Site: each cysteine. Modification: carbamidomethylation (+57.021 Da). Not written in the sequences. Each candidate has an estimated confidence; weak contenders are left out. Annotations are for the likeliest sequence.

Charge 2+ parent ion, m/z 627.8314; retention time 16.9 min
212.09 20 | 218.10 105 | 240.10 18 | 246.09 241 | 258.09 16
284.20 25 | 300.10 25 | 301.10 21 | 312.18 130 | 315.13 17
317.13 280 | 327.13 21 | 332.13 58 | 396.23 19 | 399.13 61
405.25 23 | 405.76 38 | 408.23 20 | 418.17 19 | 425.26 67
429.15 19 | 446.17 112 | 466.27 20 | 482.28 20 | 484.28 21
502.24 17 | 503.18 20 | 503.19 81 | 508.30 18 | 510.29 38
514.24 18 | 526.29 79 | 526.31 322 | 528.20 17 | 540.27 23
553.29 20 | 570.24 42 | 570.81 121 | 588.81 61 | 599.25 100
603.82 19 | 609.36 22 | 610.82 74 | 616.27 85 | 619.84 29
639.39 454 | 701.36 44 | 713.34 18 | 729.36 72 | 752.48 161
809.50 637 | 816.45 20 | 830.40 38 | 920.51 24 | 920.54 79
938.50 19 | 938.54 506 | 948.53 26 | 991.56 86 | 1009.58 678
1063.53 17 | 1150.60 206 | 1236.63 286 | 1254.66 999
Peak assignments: [(312.18, "y2 +HR"), (425.26, "y3 +L"), (526.31, "y4 +T"), (639.39, "y5 +L"), (752.48, "y6 +L"), (809.50, "y7 +G"), (405.25, "y7 2+"), (938.54, "y8 +E"), (1009.58, "y9 +A"), (570.81, "y10 2+ +M"), (246.09, "b2 +NM"), (317.13, "b3 +A"), (446.17, "b4 +E"), (503.19, "b5 +G"), (616.27, "b6 +L"), (729.36, "b7 +L"), (830.40, "b8 +T"), (408.23, "y3-NH3"), (508.30, "y4-H2O"), (920.54, "y8-H2O"), (991.56, "y9-H2O"), (300.10, "b3-NH3"), (429.15, "b4-NH3"), (599.25, "b6-NH3"), (218.10, "a2"), (418.17, "a4"), (1254.66, "p"), (284.20, "internal-GLL"), (332.13, "internal-MAE")]
Candidate peptides:
- NMAEGLLTLHR (secure, 99%)
Theoretical neutral mass: 1253.6550 Da | Mass error: -5.4 ppm | Backbone bonds with an ion: 9 of 10 | Protein: Serine/threonine protein kinase (Amuc_0196, B2UM91) | Residues: 124-134 | Measured neutral mass: 1253.648 Da | Order not shown by the fragments: H10-R11

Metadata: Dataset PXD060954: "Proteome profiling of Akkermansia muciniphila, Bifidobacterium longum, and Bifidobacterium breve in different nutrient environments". The biological source of the sample is Akkermansia muciniphila ATCC BAA-835. Conditions of this sample: strain: ATCC BAA-835; treatment: monoculture; medium: BHI base medium; material: cell pellet; time: 24 h. The protein sample was treated with trypsin for digestion. Instrument | timsTOF Pro.